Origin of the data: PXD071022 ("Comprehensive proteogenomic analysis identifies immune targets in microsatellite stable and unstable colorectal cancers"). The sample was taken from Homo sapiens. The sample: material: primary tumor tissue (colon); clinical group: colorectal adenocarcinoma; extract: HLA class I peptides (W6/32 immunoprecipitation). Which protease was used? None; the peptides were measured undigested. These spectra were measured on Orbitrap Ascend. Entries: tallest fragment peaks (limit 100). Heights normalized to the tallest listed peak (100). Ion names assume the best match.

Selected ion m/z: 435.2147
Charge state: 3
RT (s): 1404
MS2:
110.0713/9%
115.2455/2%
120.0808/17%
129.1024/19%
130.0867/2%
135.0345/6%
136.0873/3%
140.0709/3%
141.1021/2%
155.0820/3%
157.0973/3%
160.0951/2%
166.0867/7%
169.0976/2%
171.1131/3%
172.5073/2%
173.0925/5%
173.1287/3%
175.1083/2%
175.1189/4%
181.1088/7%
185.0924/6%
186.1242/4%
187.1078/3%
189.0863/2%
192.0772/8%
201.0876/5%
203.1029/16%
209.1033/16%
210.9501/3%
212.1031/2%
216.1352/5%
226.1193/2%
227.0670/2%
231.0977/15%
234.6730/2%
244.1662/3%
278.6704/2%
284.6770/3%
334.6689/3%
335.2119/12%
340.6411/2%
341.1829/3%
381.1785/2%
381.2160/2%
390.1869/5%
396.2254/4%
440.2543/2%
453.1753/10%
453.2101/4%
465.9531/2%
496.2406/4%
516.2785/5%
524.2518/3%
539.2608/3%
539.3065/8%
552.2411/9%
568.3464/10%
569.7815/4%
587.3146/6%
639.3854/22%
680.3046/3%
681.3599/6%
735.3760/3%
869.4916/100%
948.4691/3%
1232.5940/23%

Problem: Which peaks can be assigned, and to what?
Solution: 166.0867: y1; 381.2160: y3; 496.2406: y4; 681.3599: y6; 341.1829: y6^2+; 1232.5940: y11; 209.1033: b2; 453.1753: b4; 552.2411: b5; 680.3046: b7; 569.7815: b11^2+; 735.3760: y7-NH3; 948.4691: y9-H2O; 539.2608: y10-H2O^2+; 453.2101: b9-H2O^2+; 181.1088: a2; 524.2518: a5; 110.0713: immonium H; 120.0808: immonium F

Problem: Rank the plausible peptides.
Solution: AHEDVAGKDSKF (firm, 99%)

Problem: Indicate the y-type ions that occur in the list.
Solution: y1, y3, y4, y6 and y11.

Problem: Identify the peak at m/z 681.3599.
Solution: m/z 681.3599 represents y6, namely the last 6 residues (GKDSKF), charge 1+.

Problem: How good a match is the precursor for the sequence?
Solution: Calculated m/z 435.2141 implies an error of +1.4 ppm.